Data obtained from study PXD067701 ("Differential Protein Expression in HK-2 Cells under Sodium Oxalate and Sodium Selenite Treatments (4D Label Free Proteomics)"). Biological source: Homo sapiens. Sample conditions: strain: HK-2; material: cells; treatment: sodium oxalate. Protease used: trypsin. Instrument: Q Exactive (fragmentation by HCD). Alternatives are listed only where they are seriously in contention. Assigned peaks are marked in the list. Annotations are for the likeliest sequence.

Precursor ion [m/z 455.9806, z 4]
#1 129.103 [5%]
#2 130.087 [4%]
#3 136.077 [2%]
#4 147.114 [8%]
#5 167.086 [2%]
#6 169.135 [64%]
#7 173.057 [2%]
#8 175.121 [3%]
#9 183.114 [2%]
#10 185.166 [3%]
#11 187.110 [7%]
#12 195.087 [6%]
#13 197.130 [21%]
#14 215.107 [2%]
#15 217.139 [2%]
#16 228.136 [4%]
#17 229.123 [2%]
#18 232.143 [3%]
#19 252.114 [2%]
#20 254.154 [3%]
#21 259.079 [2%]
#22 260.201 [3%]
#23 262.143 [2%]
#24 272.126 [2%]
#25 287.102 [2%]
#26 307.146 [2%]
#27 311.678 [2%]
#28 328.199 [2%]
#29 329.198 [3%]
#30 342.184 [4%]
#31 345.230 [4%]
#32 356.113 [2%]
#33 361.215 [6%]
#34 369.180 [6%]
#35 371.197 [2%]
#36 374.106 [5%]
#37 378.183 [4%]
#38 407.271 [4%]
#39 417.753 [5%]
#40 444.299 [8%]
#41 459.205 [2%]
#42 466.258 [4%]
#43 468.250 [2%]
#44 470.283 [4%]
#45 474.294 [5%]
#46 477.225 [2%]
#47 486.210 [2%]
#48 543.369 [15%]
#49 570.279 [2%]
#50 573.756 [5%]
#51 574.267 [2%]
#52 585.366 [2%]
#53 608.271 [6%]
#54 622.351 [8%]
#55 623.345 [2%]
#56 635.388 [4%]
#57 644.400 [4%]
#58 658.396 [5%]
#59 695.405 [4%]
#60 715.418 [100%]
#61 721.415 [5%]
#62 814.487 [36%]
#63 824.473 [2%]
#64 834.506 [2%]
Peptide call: no peptide assigned
Observed mass: 1819.893 Da